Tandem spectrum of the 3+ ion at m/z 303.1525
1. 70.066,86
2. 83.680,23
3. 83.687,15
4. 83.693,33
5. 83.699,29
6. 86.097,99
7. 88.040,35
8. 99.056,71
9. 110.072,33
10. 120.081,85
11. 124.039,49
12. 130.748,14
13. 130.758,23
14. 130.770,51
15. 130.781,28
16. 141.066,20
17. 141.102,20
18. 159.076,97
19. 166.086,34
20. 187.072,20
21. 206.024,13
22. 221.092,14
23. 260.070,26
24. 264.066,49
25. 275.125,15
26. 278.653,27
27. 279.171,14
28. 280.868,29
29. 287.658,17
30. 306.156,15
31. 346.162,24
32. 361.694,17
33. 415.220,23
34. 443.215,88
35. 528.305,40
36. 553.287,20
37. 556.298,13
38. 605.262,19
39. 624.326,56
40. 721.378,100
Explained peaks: 166.086 [y1] | 279.171 [y2] | 553.287 [y4] | 624.326 [y5] | 721.378 [y6] | 187.072 [b2] | 88.040 [a1] | 159.076 [a2] | 275.125 [int(HH)] | 306.156 [int(PAH)] | 346.162 [int(AHH)] | 443.215 [int(PAHH)] | 556.298 [int(PAHHL)] | 70.066 [imm(P)] | 86.097 [imm(L/I)] | 110.072 [imm(H)] | 120.081 [imm(F)]
Candidates, best first:
1. DAPAHHLF (0.99)
Intensity explained: 56%; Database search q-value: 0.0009

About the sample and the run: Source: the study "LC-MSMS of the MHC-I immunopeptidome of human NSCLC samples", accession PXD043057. Sample origin: Homo sapiens. Sample details: material: lung tumor tissue; clinical group: non-small cell lung carcinoma; extract: MHC class I immunoprecipitation (W6/32), eluted peptides. Which protease was used? None; the peptides were measured undigested. Acquired on orbitrap.